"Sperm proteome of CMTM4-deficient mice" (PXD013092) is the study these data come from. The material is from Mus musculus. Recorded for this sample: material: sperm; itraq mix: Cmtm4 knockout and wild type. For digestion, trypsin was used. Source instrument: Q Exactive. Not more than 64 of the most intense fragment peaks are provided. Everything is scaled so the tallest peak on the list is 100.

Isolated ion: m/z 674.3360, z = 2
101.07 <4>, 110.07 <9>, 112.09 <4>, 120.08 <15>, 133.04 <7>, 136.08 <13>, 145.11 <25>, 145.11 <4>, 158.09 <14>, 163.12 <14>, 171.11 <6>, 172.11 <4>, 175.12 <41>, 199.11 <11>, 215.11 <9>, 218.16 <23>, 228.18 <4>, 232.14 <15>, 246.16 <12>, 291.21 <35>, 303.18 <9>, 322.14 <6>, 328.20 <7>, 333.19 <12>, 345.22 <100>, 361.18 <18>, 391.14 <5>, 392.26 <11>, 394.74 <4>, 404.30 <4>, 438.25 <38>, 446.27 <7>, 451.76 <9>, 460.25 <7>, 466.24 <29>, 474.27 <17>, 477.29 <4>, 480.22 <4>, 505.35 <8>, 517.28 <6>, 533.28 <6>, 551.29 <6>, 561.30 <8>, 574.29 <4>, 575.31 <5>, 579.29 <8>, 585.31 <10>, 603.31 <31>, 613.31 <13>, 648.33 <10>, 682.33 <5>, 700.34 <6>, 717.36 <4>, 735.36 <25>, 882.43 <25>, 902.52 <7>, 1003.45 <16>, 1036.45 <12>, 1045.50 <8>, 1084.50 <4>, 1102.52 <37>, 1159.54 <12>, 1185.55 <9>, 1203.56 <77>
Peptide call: [iTRAQ4plex]-TGYFSSTDLGR [firm, 99%]
Formula: C56[13C]3H90N15[15N]O20; Error: -1.0 ppm; Bonds covered: 10 of 10; From protein: Activating signal cointegrator 1 complex subunit 3 (Ascc3, E9PZJ8); Taxon: Mus musculus; Observed mass: 1346.657 Da; Order not fixed by the main ion series: none
Marked peaks:
175.12  y(1)
232.14  y(2)
345.22  y(3)
460.25  y(4)
561.30  y(5)
648.33  y(6)
735.36  y(7)
882.43  y(8)
1045.50  y(9)
1102.52  y(10)
246.16  b(1)
303.18  b(2)
466.24  b(3)
613.31  b(4)
700.34  b(5)
1003.45  b(8)
158.09  y(1)-17
215.11  y(2)-17
328.20  y(3)-17
717.36  y(7)-18
1084.50  y(10)-18
682.33  b(5)-18
218.16  a(1)
438.25  a(3)
585.31  a(4)
171.11  internal LG
322.14  internal FSS
391.14  internal SSTD
112.09  imm. R-17
120.08  imm. F
136.08  imm. Y
145.11  cleaved tag